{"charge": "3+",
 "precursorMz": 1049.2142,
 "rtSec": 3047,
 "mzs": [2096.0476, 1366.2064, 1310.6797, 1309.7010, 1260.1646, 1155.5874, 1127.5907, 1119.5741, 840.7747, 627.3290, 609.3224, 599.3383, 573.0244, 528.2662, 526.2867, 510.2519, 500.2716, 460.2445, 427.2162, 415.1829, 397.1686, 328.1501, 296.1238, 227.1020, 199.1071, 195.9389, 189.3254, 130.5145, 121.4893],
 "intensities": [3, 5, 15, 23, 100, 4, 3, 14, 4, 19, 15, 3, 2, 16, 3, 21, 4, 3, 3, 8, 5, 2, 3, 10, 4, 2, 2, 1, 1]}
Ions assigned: b2 = 199.1071, int(PE) = 227.1020, b3 = 328.1501, b4-H2O = 397.1686, b4 = 415.1829, int(PESI) = 427.2162, y4 = 460.2445, y9++ = 500.2716, b5-H2O = 510.2519, int(PESIV) = 526.2867, b5 = 528.2662, a6 = 599.3383, b6-H2O = 609.3224, b6 = 627.3290, y20++ = 1119.5741, y10 = 1127.5907, y23++ = 1260.1646, y24++ = 1309.7010
Best hit: TPESIVPIAPELQPSTSRN[+0.9840]QLVTPEPTSR
Reliability: 60%
Next best: TPESIVPIAPELQ[+0.9840]PSTSRNQLVTPEPTSR (20%); TPESIVPIAPELQPSTSRNQ[+0.9840]LVTPEPTSR (10%)
Positional isomers that this scan does not fully resolve.
Organism: Homo sapiens | Precursor neutral mass: 3144.621 Da

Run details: The biological material was derived from Homo sapiens. Protease used: trypsin. Fragmentation: HCD.